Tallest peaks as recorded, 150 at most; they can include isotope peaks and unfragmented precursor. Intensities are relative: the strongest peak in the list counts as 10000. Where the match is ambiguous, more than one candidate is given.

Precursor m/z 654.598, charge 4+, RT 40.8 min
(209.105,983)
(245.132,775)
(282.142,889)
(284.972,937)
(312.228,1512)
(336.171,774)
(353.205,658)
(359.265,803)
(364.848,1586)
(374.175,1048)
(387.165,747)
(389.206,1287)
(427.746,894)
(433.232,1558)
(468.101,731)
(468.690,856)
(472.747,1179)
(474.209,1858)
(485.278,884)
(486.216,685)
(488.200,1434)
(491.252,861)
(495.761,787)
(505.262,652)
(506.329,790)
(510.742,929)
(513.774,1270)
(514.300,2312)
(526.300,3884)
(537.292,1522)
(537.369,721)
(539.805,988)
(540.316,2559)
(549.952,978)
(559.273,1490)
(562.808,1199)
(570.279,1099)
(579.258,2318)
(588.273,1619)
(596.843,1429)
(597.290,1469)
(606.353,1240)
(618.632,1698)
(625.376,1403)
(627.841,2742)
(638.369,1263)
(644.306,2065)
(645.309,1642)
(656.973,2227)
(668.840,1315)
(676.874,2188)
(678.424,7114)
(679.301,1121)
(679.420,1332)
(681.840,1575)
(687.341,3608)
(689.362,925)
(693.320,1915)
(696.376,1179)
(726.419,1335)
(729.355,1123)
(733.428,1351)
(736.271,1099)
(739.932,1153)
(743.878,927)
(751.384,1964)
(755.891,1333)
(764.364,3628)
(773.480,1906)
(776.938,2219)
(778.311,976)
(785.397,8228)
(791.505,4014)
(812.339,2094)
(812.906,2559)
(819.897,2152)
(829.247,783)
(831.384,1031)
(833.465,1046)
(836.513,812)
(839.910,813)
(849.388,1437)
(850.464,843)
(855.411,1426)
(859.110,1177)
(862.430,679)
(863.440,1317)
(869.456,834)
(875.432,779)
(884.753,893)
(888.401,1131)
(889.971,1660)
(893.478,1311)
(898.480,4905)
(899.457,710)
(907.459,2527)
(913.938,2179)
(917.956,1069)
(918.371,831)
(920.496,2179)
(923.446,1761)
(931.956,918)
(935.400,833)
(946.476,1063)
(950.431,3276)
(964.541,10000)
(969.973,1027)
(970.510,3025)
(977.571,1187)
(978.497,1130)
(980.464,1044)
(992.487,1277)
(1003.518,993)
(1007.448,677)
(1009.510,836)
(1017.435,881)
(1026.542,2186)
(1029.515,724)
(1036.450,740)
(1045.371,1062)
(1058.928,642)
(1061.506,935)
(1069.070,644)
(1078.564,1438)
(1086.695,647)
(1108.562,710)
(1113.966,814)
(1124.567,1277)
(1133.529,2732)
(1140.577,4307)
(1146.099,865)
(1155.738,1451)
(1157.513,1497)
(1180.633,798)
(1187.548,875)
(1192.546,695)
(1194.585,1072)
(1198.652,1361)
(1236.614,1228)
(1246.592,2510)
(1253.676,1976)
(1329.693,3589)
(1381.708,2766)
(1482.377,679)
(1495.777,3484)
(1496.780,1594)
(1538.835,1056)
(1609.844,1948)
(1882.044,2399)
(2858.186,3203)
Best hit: KADGSYAAWLSRGSSTWLTAFVLK [0.90]
Modified residues: none; Backbone bonds with an ion: 9 of 23; Source protein: Complement C4-B (C4B, P0C0L5); Taxon: Homo sapiens; Observed mass: 2614.363 Da; Stretches of unproven order: K1-A7, S11-T16, T19-A20, V22-K24
Marked peaks: 359.265: y3, 506.329: y4, 678.424: y6, 791.505: y7, 977.571: y8, 776.938: y14 2+, 833.465: y15 2+, 693.320: b7, 764.364: b8, 950.431: b9, 819.897: b16 2+, 773.480: y7-H2O, 374.175: b8-NH3 2+, 1133.529: b11-NH3

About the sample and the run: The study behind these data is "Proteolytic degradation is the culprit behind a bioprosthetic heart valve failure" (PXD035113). Sample origin: Homo sapiens. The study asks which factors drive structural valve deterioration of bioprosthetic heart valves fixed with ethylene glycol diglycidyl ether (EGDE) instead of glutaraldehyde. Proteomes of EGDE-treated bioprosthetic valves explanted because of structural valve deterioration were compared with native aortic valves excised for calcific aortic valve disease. Digestion: trypsin. The instrument in this experiment was maXis.